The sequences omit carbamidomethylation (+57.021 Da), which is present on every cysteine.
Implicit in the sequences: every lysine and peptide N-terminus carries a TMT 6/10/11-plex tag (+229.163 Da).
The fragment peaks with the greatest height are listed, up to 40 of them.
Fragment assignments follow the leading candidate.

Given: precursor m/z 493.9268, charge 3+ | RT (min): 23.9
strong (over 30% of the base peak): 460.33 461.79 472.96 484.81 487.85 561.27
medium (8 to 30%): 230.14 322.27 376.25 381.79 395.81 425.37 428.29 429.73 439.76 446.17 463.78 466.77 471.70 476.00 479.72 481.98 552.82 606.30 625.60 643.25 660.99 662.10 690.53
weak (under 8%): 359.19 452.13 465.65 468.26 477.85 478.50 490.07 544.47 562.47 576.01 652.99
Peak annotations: y1 +K (376.25), y4 +EAN (690.53), b3 +EHM[+15.9949] (643.25), b3²⁺ (322.27), b4²⁺ +F (395.81), b5²⁺ +E (460.33), a2 (468.26), y3 or y7²⁺ (561.27), prec-H2O³⁺ (487.85)
Call: EHM[+15.9949]FEANK (prob. 0.99)
PTMs: oxidation on M3; Elemental formula: C59[13C]8H104N14[15N]2O19S; Precursor mass error: -0.5 ppm; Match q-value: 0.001; Neutral mass: 1478.759 Da; Residues whose order the peaks leave open: E1-M3, A6-N7

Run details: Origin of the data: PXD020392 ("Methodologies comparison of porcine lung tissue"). Biological source: Sus scrofa domesticus. The sample: material: lung tissue; tmt mix: control and hydrogen sulfide inhalation lung samples; fraction: fraction 4. Peptides were produced with trypsin as the protease. Spectra from Orbitrap Fusion Lumos, fragmentation method CID. Fragment tolerance: 0.5 m/z.